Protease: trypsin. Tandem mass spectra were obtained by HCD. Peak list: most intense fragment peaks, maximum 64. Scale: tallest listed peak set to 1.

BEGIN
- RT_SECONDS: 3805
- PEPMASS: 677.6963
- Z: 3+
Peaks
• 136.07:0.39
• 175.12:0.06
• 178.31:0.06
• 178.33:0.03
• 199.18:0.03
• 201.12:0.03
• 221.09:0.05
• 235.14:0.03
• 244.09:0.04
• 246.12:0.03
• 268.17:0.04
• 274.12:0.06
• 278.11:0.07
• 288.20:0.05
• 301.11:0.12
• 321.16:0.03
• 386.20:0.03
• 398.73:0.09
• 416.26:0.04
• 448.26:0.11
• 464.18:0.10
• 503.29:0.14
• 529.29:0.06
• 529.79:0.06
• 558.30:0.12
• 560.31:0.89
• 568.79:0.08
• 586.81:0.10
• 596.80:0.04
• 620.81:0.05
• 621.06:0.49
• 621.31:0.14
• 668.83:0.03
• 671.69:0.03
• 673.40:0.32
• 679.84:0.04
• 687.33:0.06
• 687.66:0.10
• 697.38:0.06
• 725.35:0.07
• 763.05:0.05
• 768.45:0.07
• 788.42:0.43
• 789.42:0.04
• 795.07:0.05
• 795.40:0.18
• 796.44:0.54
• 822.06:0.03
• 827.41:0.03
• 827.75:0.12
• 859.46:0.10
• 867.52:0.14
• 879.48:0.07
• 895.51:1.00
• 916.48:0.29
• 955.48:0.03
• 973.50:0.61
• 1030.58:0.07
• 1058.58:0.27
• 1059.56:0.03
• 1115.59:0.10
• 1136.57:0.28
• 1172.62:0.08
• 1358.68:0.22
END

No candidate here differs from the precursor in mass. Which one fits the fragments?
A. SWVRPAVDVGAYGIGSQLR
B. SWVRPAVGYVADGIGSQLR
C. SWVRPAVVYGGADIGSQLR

Choice C (SWVRPAVVYGGADIGSQLR). Matches (b and y ions) = 14 for A, 17 for B and 28 for C.

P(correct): 99%
Ions assigned: imm. Y at 136.07 | y1 at 175.12 | int(YG) at 221.09 | int(GAD) at 244.09 | a2 at 246.12 | int(PAV) at 268.17 | b2 at 274.12 | int(YGG) at 278.11 | y2 at 288.20 | int(GGAD) at 301.11 | y7-NH3^2 at 386.20 | b7^2 at 398.73 | y3 at 416.26 | b8^2 at 448.26 | y4 at 503.29 | b4 at 529.29 | b9^2 at 529.79 | b10^2 at 558.30 | y5 at 560.31 | y11^2 at 568.79 | b11^2 at 586.81 | prec-H2O^3 at 671.69 | y6 at 673.40 | b13^2 at 679.84 | b6 at 697.38 | a7 at 768.45 | y7 at 788.42 | b7 at 796.44 | y8 at 859.46 | a8 at 867.52 | y17^2 at 879.48 | b8 at 895.51 | y9 at 916.48 | y10 at 973.50 | a9 at 1030.58 | b9 at 1058.58 | b10 at 1115.59 | y11 at 1136.57 | b11 at 1172.62 | b13 at 1358.68